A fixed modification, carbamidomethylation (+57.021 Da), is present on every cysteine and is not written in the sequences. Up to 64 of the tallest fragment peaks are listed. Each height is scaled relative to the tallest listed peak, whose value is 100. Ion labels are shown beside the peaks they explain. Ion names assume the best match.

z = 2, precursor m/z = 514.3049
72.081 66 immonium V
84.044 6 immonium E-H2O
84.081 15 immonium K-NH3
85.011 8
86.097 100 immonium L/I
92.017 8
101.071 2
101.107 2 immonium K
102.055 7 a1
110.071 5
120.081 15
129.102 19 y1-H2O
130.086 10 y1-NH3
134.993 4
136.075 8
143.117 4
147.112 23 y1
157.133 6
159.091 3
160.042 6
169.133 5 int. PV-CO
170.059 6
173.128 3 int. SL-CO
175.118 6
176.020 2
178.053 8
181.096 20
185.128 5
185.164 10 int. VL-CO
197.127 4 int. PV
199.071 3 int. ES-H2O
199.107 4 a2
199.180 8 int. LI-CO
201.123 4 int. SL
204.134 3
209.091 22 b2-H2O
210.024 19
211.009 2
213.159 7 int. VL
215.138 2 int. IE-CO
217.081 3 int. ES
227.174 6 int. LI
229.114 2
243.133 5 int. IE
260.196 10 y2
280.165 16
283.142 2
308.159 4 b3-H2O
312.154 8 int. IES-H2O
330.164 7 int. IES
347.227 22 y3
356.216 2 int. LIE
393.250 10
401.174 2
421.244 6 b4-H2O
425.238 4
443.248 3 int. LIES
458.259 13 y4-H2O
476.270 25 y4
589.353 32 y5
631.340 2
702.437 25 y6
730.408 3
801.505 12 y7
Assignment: EPVLIESLK, 99%
Mods: none
Formula: C47H82N10O15
Theoretical neutral mass: 1026.5961 Da
Error: -0.8 ppm
Explained intensity: 74%
Bond coverage: 7 of 8
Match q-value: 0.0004
From protein: Proactivator polypeptide-like 1 (PSAPL1, Q6NUJ1)
Location: 446-454
Neutral mass: 1026.595 Da

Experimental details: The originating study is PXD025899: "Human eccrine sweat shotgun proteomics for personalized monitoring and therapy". Source organism: Homo sapiens. Recorded for this sample: material: eccrine sweat; clinical group: healthy. Proteolytic enzyme: trypsin. Instrument: Q Exactive Plus. The peak lists were processed by MaxQuant, which moves fragments of known charge to their 1+ m/z.